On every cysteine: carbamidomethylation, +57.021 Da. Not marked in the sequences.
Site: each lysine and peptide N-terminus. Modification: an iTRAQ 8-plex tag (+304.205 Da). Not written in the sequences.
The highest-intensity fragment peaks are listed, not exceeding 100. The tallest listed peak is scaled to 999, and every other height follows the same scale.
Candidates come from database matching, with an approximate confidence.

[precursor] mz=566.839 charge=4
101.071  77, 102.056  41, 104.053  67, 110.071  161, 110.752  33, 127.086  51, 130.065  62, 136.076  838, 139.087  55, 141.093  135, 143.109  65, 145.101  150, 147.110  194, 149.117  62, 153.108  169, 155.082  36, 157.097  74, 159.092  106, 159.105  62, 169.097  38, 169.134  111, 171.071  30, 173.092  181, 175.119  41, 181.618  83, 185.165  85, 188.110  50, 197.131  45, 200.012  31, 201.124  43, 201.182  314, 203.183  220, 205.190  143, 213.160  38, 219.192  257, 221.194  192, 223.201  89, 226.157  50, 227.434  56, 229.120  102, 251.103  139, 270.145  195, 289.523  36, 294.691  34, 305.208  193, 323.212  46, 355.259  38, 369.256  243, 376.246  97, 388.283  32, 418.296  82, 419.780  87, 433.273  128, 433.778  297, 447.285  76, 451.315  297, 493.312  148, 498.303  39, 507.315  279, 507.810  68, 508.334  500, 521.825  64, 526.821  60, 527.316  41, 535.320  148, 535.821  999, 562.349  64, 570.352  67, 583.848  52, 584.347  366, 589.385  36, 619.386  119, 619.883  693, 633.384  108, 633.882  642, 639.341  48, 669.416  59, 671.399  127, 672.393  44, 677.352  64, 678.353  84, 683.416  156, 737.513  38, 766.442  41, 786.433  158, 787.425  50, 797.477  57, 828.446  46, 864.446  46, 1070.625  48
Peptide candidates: {"KEFGPVVIDYGK": 0.99}
Elemental formula: C85[13C]21H170N23[15N]3O27; Calculated monoisotopic mass: 2263.3344 Da; Explained intensity: 46%; Bond coverage: 11 of 11
Assignments:
451.315: y1
226.157: y1^2+
508.334: y2
671.399: y3
786.433: y4
737.513: b1
369.256: b1^2+
433.778: b2^2+
507.315: b3^2+
1070.625: b4
535.821: b4^2+
584.347: b5^2+
633.882: b6^2+
683.416: b7^2+
797.477: b9^2+
498.303: b3-H2O^2+
526.821: b4-H2O^2+
527.316: b4-NH3^2+
127.086: internal GP-CO
155.082: internal GP
185.165: internal VI-CO
213.160: internal VI
102.056: imm(E)
136.076: imm(Y)
305.208: tag ion

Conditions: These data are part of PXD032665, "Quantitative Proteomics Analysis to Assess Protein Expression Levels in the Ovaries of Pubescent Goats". Sample species: Capra hircus. Sample details: strain: Anhui white goat; material: ovary; itraq mix: prepubertal and pubertal ovaries. Protease used: trypsin. Source instrument: Q Exactive HF.